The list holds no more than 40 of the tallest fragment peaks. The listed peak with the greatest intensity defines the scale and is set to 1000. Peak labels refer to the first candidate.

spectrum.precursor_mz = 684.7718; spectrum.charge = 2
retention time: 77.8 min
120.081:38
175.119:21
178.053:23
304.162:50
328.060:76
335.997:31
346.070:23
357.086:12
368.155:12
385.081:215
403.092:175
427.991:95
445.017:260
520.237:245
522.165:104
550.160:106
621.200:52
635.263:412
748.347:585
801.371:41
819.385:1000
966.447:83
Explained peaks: 175.119 is y1 | 304.162 is y2 | 520.237 is y4 | 635.263 is y5 | 748.347 is y6 | 819.385 is y7 | 966.447 is y8 | 346.070 is b3 | 403.092 is b4 | 550.160 is b5 | 621.200 is b6 | 801.371 is y7-18 | 328.060 is b3-18 | 385.081 is b4-18 | 522.165 is a5 | 120.081 is Imm-F
Proposed sequence: C[Pyro-carbamidomethyl]DSGFALDSEER
Reliability: likely

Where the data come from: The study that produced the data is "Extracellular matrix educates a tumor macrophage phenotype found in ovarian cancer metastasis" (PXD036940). Source species: Homo sapiens. Recorded for this sample: clinical group: ovarian cancer metastasis; extract: ECM enrichment, urea solubilization, trypsin digest. Digest: trypsin. The instrument in this experiment was Q Exactive.